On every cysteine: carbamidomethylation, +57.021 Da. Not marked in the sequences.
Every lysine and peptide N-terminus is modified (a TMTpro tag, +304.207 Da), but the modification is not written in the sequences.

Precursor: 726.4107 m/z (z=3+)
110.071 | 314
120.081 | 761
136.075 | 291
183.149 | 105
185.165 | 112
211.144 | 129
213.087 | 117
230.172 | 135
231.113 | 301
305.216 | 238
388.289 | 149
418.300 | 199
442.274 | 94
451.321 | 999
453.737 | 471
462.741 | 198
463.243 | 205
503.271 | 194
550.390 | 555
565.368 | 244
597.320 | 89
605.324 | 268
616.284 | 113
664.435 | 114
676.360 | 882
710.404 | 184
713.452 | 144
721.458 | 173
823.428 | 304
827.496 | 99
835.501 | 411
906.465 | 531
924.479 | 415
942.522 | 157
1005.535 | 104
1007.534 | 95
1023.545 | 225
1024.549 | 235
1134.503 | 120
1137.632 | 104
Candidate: ENGAFTVLVDNYVK (prob. 99%)
Molecular formula: C87[13C]14H159N19[15N]4O29; Theoretical neutral mass: 2176.2025 Da; Source protein: Isoleucine--tRNA ligase, cytoplasmic (IARS1, P41252); Organism: Homo sapiens; Neutral mass: 2176.210 Da; Residues the ladder does not order: E1-G3, L8-V9
Explained peaks: 120.081 (imm F) | 136.075 (imm Y) | 305.216 (tag ion) | 451.321 (y1) | 550.390 (y2) | 605.324 (b3) | 676.360 (b4) | 713.452 (y3) | 823.428 (b5) | 827.496 (y4) | 906.465 (b6-H2O) | 924.479 (b6) | 942.522 (y5) | 1005.535 (b7-H2O) | 1023.545 (b7) | 1024.549 (b7 isotope)

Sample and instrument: The material is from Homo sapiens. Sample details: material: cells. Proteolysis: trypsin. The fragmentation method was HCD.